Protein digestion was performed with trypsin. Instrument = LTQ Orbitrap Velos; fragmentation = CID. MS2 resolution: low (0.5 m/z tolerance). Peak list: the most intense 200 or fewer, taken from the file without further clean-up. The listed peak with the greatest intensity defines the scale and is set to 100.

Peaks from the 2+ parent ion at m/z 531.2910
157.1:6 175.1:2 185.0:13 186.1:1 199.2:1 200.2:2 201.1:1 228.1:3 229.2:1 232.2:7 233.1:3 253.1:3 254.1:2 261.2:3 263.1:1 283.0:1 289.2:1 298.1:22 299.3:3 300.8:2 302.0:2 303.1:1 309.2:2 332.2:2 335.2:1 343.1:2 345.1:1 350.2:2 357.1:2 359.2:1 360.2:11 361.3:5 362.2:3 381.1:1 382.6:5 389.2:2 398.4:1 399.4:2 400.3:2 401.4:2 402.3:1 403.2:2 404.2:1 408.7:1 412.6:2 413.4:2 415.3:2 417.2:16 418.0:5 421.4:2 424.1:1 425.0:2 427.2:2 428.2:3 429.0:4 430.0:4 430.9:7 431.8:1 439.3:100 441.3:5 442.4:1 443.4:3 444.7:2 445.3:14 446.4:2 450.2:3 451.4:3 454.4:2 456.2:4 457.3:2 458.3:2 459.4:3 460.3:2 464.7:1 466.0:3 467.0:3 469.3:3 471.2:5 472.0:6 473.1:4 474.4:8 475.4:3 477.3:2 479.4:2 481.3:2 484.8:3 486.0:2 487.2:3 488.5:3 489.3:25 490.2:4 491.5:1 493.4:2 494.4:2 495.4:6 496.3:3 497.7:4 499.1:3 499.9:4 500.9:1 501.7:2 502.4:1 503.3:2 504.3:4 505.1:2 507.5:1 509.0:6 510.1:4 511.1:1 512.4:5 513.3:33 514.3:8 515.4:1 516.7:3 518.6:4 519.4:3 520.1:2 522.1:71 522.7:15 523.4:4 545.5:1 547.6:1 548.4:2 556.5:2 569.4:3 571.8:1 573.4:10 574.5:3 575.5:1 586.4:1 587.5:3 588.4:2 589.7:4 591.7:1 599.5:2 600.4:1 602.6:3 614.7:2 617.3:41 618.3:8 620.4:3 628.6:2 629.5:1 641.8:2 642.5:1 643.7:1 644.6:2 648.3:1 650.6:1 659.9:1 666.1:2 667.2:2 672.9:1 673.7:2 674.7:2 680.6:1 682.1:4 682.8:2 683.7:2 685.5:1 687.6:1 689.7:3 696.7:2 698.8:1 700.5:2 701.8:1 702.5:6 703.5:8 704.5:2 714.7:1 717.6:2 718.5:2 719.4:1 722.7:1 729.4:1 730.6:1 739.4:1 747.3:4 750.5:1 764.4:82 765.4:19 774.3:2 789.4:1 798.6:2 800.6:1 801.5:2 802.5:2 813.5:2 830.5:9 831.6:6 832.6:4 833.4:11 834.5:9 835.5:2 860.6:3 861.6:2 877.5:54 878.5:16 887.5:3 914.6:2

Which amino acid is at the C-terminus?
Arginine, i.e. R.

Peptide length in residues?
A total of 9 residues.

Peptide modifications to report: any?
No, nothing to report.

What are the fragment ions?
175.1 -> y1; 232.2 -> y2; 360.2 -> y3; 489.3 -> y4; 617.3 -> y5; 764.4 -> y6; 877.5 -> y7; 439.3 -> y7++; 185.0 -> b2; 298.1 -> b3; 445.3 -> b4; 573.4 -> b5; 702.5 -> b6; 830.5 -> b7; 887.5 -> b8; 522.1 -> precursor-H2O++; 446.4 -> b4 M+1; 490.2 -> y4 M+1; 574.5 -> b5 M+1; 618.3 -> y5 M+1; 765.4 -> y6 M+1; 831.6 -> b7 M+1; 878.5 -> y7 M+1

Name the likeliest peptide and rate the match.
AILFQEQGR (confidence 99%)

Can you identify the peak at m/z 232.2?
At m/z 232.2 the ion is y2, which denotes the last 2 residues (GR), charge 1+.

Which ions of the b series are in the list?
b2, b3, b4, b5, b6, b7 and b8.

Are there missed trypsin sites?
Zero.

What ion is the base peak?
The peak at m/z 439.3 belongs to y7++, i.e. the last 7 residues (LFQEQGR), charge 2+.